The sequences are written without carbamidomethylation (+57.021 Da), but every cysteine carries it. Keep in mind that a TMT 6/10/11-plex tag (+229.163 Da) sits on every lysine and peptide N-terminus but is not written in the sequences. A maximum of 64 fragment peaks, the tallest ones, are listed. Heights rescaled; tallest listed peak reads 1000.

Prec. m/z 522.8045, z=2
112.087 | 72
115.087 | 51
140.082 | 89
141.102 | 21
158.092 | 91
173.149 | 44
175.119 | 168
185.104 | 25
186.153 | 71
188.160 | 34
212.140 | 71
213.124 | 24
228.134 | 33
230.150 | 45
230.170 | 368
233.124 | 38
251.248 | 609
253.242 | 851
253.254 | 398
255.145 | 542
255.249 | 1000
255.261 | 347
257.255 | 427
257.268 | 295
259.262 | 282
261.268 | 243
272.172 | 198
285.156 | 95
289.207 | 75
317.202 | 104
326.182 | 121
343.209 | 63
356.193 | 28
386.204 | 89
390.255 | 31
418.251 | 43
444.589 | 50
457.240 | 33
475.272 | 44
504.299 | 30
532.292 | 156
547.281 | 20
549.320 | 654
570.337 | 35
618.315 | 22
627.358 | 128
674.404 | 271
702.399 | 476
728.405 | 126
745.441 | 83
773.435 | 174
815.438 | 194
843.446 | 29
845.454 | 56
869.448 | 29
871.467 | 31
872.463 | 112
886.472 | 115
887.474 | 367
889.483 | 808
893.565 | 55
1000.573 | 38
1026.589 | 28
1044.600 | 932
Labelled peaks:
m/z 112.087: imm(R-NH3)
m/z 158.092: y_1-NH3
m/z 175.119: y_1
m/z 230.170: cleaved tag
m/z 255.145: y_2-NH3
m/z 272.172: y_2
m/z 289.207: a_1
m/z 317.202: b_1
m/z 356.193: y_7-NH3++
m/z 390.255: a_2
m/z 418.251: b_2
m/z 475.272: b_3
m/z 570.337: y_5
m/z 627.358: y_6
m/z 728.405: y_7
m/z 745.441: a_6
m/z 773.435: b_6
m/z 1044.600: prec
Candidate: STGQLGPR
Confidence in the match: 0.90
Modified residues: only the fixed ones; Formula: C41[13C]4H78N13[15N]O14; Mass error: +1.7 ppm; Backbone bonds with an ion: 5 of 7; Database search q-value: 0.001; Protein match: Furry homolog a (Drosophila) (A0A3Q2E335); Position in protein: 1958-1965; Order not shown by the fragments: Q4-G6

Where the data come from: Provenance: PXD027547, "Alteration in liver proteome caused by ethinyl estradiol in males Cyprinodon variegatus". The material is from Cyprinodon variegatus. Proteins were cut into peptides with trypsin. The measurements were made on LTQ Orbitrap Elite.